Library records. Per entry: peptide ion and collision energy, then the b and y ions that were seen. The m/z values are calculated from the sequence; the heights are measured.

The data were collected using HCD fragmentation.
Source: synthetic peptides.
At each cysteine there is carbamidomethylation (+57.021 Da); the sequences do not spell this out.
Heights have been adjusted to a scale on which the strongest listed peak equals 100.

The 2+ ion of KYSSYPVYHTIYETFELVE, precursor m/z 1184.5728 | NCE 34
148.06: 30 y1; 247.13: 31 y2; 292.17: 41 b2; 563.27: 28 b9++;
613.80: 72 b10++; 629.29: 64 b5; 670.34: 31 b11++; 690.84: 11 y11++;
751.87: 44 b12++; 816.39: 60 b13++; 825.41: 34 b7; 866.91: 66 b14++;
940.45: 41 b15++; 988.48: 31 b8; 1004.97: 100 b16++; 1061.51: 13 b17++;
1125.54: 34 b9; 1226.58: 22 b10; 1339.67: 28 b11; 1380.67: 27 y11

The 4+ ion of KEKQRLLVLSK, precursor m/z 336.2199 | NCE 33
147.11: 47 y1; 174.12: 2 y3++; 234.14: 100 y2; 258.14: 3 b2;
335.70: 11 b5++; 347.23: 40 y3; 392.25: 16 b6++; 446.30: 5 y4;
448.79: 25 b7++; 498.32: 7 b8++; 514.30: 3 b4; 670.40: 3 b5;
783.48: 2 b6; 896.57: 3 b7

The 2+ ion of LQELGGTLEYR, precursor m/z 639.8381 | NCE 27
175.12: 4 y1; 242.15: 100 b2; 338.18: 15 y2; 371.19: 64 b3;
454.75: 2 y8++; 467.22: 8 y3; 484.28: 10 b4; 541.30: 3 b5;
580.31: 8 y4; 583.30: 8 y10++; 681.36: 7 y5; 738.38: 19 y6;
795.40: 85 y7; 908.48: 46 y8; 1037.53: 99 y9; 1165.58: 2 y10

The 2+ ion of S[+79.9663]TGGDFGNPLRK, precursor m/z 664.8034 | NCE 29
147.11: 20 y1; 269.05: 6 b2; 303.21: 17 y2; 416.25: 34 y7++;
498.12: 5 b5; 502.27: 45 y9++; 513.35: 90 y4; 530.78: 80 y10++;
581.30: 78 y11++; 627.39: 24 y5; 684.42: 93 y6; 831.48: 100 y7;
946.51: 24 y8; 1003.53: 78 y9; 1060.55: 38 y10

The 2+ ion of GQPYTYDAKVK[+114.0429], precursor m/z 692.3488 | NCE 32
186.09: 40 b2; 261.16: 24 y1; 283.14: 4 b3; 360.22: 19 y2;
488.32: 19 y3; 551.28: 3 y8++; 559.36: 39 y4; 599.81: 46 y9++;
674.38: 32 y5; 837.45: 41 y6; 938.49: 100 y7; 1101.56: 31 y8;
1123.54: 3 b10; 1198.61: 47 y9

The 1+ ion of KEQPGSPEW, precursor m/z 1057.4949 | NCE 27
386.20: 7 b3; 431.19: 23 y3; 483.26: 1 b4; 518.22: 4 y4;
540.28: 5 b5; 627.31: 46 b6; 672.30: 100 y6; 724.36: 2 b7;
800.36: 11 y7; 853.41: 18 b8; 929.40: 2 y8

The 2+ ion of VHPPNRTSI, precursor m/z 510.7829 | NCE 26
237.13: 58 b2; 392.72: 36 y7++; 461.25: 7 y8++; 687.38: 5 y6;
784.43: 100 y7

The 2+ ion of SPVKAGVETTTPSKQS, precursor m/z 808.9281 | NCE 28
185.09: 19 b2; 234.11: 12 y2; 284.16: 31 b3; 362.20: 12 y3;
412.26: 25 b4; 483.29: 38 b5; 540.31: 6 b6; 546.29: 100 y5;
639.38: 19 b7; 647.34: 19 y6; 667.35: 31 y13++; 692.38: 25 b14++;
716.89: 12 y14++; 748.38: 6 y7; 756.41: 88 b15++; 765.41: 19 y15++;
768.43: 19 b8; 849.43: 12 y8; 869.47: 12 b9; 970.52: 12 b10;
978.47: 19 y9; 1071.57: 62 b11; 1077.54: 6 y10; 1134.56: 38 y11;
1205.60: 50 y12; 1333.70: 19 y13; 1383.75: 12 b14

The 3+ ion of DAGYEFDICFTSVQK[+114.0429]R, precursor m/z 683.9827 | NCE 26
175.12: 19 y1; 187.07: 65 b2; 244.09: 61 b3; 407.16: 20 b4;
417.26: 11 y2; 536.20: 15 b5; 545.32: 44 y3; 570.28: 18 y8++;
626.83: 21 y9++; 644.38: 24 y4; 731.42: 64 y5; 757.87: 80 y11++;
822.40: 100 y12++; 832.46: 61 y6; 903.93: 20 y13++; 932.44: 89 y14++;
979.53: 64 y7; 1139.56: 60 y8; 1252.65: 11 y9; 1367.67: 15 y10

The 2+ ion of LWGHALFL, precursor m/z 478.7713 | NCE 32
132.10: 91 y1; 279.17: 55 y2; 283.15: 7 b5++; 300.17: 7 b2;
494.25: 17 b4; 565.29: 100 b5; 600.35: 8 y5; 657.37: 14 y6;
678.37: 52 b6; 825.44: 25 b7; 843.45: 14 y7

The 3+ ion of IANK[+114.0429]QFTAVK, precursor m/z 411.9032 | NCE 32
147.11: 100 y1; 185.13: 43 b2; 246.18: 57 y2; 271.16: 6 b4++;
283.17: 4 y5++; 299.17: 9 b3; 317.22: 46 y3; 418.27: 72 y4;
468.27: 10 y7++; 541.31: 11 b4; 565.33: 77 y5; 669.37: 7 b5;
693.39: 38 y6; 935.53: 11 y7

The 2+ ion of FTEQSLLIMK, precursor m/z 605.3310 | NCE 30
147.11: 36 y1; 249.12: 50 b2; 278.15: 45 y2; 378.17: 3 b3;
391.24: 35 y3; 416.75: 2 y7++; 481.27: 2 y8++; 504.32: 30 y4;
506.22: 3 b4; 531.80: 2 y9++; 617.41: 15 y5; 704.44: 70 y6;
819.42: 5 b7; 832.50: 57 y7; 961.54: 100 y8; 1062.59: 45 y9

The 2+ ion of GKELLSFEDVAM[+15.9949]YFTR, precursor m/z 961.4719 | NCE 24
175.12: 10 y1; 186.12: 24 b2; 276.17: 15 y2; 315.17: 23 b3;
423.24: 9 y3; 428.25: 29 b4; 541.33: 74 b5; 586.30: 18 y4;
628.37: 30 b6; 775.43: 25 b7; 804.37: 36 y6; 903.44: 25 y7;
904.48: 28 b8; 1018.47: 30 y8; 1019.50: 26 b9; 1118.57: 26 b10;
1147.51: 32 y9; 1189.61: 7 b11; 1294.58: 36 y10; 1381.61: 100 y11;
1494.69: 37 y12; 1607.78: 8 y13